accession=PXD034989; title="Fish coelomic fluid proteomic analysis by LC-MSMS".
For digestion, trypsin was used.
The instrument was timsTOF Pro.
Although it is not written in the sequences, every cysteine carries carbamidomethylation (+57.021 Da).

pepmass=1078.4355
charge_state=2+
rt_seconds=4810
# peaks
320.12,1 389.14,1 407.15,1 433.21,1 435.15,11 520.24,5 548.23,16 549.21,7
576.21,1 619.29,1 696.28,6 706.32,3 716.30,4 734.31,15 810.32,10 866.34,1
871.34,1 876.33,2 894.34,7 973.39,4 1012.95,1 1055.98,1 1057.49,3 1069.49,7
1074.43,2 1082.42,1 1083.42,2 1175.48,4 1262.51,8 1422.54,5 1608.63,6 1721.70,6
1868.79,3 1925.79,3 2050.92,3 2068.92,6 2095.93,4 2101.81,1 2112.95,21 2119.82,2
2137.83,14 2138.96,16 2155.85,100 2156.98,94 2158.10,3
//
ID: DDGFLWCSTTYNFDDDGK [almost certain, 99%]
Mods: only the fixed ones
Elemental formula: C94H126N22O35S
Calculated monoisotopic mass: 2154.8477 Da
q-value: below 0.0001
Observed mass: 2154.856 Da
Matched peaks:
- int. DGF, 320.12
- int. DGFL, 433.21
- b4, 435.15
- a5, 520.24
- b5, 548.23
- y5, 549.21
- y6, 696.28
- a6, 706.32
- b6-H2O, 716.30
- b6, 734.31
- y7, 810.32
- b7-H2O, 876.33
- b7, 894.34
- y8, 973.39
- y9, 1074.43
- b9, 1082.42
- y10, 1175.48
- y11, 1262.51
- y12, 1422.54
- y13, 1608.63
- y14, 1721.70
- y15, 1868.79
- y16, 1925.79
- precursor, 2155.85